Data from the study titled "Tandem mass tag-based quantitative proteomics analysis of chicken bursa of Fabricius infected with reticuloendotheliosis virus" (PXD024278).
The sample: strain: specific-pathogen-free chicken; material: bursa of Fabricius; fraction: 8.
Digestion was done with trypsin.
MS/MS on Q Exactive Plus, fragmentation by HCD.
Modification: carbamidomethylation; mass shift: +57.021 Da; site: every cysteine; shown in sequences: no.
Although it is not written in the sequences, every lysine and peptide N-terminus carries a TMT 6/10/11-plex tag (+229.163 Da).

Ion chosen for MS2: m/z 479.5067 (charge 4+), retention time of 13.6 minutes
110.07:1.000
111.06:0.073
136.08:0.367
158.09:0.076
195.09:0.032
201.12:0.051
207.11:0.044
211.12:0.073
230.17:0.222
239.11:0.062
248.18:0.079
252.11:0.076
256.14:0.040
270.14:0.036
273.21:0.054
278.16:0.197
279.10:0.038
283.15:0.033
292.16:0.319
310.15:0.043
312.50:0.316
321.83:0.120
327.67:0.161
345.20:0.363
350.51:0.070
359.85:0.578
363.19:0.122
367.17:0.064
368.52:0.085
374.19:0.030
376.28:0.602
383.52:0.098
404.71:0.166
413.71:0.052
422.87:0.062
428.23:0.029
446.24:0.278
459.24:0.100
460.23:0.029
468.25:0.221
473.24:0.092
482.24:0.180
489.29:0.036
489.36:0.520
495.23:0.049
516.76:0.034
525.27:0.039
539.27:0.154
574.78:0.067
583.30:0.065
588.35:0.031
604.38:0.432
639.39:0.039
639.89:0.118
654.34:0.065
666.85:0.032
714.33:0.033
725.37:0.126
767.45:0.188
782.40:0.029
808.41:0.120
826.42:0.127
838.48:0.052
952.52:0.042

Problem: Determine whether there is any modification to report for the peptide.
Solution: Yes, list deamidation on N1.

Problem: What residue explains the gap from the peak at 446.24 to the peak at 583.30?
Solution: Here the gap is 137.06, a match for histidine (H) with its residue mass of 137.06.

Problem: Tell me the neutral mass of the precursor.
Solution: 1913.998 Da, obtained as 4 × (m/z − 1.00728).

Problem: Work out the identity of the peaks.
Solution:
m/z 376.28: y1
m/z 489.36: y2
m/z 604.38: y3
m/z 767.45: y4
m/z 838.48: y5
m/z 952.52: y6
m/z 666.85: y10 2+
m/z 345.20: b1
m/z 446.24: b2
m/z 583.30: b3
m/z 292.16: b3 2+
m/z 654.34: b4
m/z 327.67: b4 2+
m/z 725.37: b5
m/z 363.19: b5 2+
m/z 826.42: b6
m/z 413.71: b6 2+
m/z 482.24: b7 2+
m/z 321.83: b7 3+
m/z 539.27: b8 2+
m/z 359.85: b8 3+
m/z 574.78: b9 2+
m/z 383.52: b9 3+
m/z 468.25: y6-NH3 2+
m/z 428.23: b2-H2O
m/z 283.15: b3-H2O 2+
m/z 808.41: b6-H2O
m/z 404.71: b6-H2O 2+
m/z 473.24: b7-H2O 2+
m/z 211.12: internal-TH-CO
m/z 239.11: internal-TH
m/z 252.11: internal-HN
m/z 279.10: internal-YD
m/z 310.15: internal-THA
m/z 110.07: imm. H
m/z 136.08: imm. Y
m/z 230.17: cleaved tag

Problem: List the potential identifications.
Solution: N[+0.9840]THAATHNAYDLK
Confidence: 0.99
Other possibilities: nothing close

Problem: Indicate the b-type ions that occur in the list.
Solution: b1, b2, b3, b4, b5, b6, b7, b8 and b9.

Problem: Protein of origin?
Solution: Poly [ADP-ribose] polymerase 1 (PARP1, P26446), residues 817 to 829.